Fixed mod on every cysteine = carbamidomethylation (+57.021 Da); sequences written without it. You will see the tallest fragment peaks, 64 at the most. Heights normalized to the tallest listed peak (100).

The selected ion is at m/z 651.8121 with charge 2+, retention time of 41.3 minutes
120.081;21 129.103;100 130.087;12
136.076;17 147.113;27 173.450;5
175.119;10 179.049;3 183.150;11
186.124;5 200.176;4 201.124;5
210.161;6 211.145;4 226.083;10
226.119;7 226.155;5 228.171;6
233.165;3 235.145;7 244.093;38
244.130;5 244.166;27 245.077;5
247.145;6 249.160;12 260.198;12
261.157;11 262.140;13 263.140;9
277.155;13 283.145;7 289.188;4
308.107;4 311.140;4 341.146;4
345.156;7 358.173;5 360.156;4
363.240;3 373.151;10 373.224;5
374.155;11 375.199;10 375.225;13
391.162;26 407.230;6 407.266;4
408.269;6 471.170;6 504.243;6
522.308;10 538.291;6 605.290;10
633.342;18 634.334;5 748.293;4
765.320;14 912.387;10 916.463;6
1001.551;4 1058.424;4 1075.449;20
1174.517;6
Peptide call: KVYFCTENNK
Confidence in the match: almost certain
Modified residues: only the fixed ones
Elemental formula: C57H87N15O18S
Calculated mass: 1301.6074 Da
Explained intensity: 48%
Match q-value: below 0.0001
Source protein: Pyridoxamine 5'-phosphate oxidase family protein (pdxH3, D5RBV9)
Neutral mass: 1301.610 Da
Explained peaks: Imm-F 120.081, y(1)-H2O 129.103, y(1)-NH3 130.087, Imm-Y 136.076, y(1) 147.113, a(2) 200.176, b(2)-H2O 210.161, b(2)-NH3 211.145, b(2) 228.171, y(2)-NH3 244.130, y(2) 261.157, y(3)-NH3 358.173, a(3) 363.240, b(3)-H2O 373.224, y(6)-H2O++ 374.155, y(3) 375.199, int. YFC 471.170, y(4) 504.243, y(5) 605.290, y(6)-NH3 748.293, y(6) 765.320, y(7) 912.387, y(8)-NH3 1058.424, y(8) 1075.449, y(9) 1174.517

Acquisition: Organism of origin: Fusobacterium nucleatum subsp. nucleatum ATCC 23726. Recorded for this sample: strain: ATCC 23726; material: cells; genome: NZ_CP028109.1. Digestion of the proteins employed trypsin. Instrument: Orbitrap Fusion, HCD.